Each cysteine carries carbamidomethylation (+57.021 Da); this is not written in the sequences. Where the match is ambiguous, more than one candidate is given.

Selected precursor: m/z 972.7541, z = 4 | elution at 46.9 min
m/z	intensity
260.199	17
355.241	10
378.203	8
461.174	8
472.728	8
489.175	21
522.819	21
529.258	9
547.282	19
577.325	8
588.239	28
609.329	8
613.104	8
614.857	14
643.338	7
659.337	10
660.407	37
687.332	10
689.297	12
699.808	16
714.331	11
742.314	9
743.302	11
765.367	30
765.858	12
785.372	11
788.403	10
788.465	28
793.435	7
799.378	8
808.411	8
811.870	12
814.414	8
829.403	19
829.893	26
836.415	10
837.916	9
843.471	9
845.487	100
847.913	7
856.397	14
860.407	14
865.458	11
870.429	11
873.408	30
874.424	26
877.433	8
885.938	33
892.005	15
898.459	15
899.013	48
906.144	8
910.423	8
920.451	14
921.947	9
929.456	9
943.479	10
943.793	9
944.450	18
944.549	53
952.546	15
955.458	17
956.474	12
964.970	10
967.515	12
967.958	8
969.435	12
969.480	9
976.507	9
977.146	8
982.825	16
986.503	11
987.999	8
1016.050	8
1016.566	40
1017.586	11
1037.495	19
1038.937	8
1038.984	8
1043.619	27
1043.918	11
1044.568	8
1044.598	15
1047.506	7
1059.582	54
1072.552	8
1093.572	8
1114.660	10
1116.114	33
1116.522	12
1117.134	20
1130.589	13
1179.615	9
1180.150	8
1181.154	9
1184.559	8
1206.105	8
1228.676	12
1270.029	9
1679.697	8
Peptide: NENMVTALADGVSNLQISSFPGTVTLNAVVGQPFGVLK (prob. 90%)
Modifications: none | Formula: C172H279N45O55S | Monoisotopic mass: 3887.0139 Da | Error: -6.8 ppm | Backbone bonds with an ion: 18 of 37 | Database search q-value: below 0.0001 | Order not shown by the fragments: N1-M4, A7-L8, D10-L15, S19-F20, P21-L26, P33-V36, L37-K38
Fragment matches:
y(2) 260.199
y(6) 660.407
y(7) 788.465
y(8) 845.487
y(9) 944.549
y(10) 1043.619
y(11) 1114.660
y(12)++ 614.857
y(18)++ 899.013
y(20)++ 1016.050
y(21)++ 1059.582
y(22)++ 1116.114
y(23)++ 1180.150
b(4) 489.175
b(5) 588.239
b(6) 689.297
b(8) 873.408
b(9) 944.450
b(7)-H2O 742.314
b(7)-NH3 743.302
b(8)-NH3 856.397

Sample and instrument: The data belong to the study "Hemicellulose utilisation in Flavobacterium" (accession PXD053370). The sample under study is from Flavobacterium sp. F52. Recorded for this sample: strain: DSM2064 (UW101); material: whole cells; medium: minimal A medium with glucose. Enzyme used for proteolysis: trypsin. Instrument: Orbitrap Fusion.